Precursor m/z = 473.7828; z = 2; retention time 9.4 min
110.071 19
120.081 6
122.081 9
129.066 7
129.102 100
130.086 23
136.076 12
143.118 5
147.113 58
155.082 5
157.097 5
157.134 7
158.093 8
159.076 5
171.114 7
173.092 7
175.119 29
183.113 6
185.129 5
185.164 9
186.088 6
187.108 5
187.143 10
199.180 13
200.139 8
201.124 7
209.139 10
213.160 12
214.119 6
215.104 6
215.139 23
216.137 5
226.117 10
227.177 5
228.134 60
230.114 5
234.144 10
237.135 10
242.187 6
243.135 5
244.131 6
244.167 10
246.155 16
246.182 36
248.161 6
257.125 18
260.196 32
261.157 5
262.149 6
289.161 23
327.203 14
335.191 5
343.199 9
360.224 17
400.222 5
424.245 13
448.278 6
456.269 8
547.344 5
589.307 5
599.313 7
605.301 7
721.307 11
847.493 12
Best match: VGDKVLTSK (prob. 0.99)
Modifications: none | Precursor mass error: +1.6 ppm | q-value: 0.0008 | Observed mass: 945.551 Da
Matched peaks: 129.102 is a2, 147.113 is y1, 130.086 is y1-NH3, 424.245 is y8(2+), 847.493 is y8, 234.144 is y2, 343.199 is int(DKV), 244.131 is a3, 448.278 is y4, 547.344 is y5, 216.137 is y2-H2O, 157.097 is b2, 335.191 is y3, 400.222 is b4

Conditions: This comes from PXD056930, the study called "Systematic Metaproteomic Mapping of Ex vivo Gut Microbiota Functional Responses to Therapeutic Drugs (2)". Conditions of this sample: organism: human gut metagenome; material: feces (ex vivo cultured gut microbiota). For digestion, trypsin was used. Spectra from Orbitrap Exploris 480, fragmentation method HCD.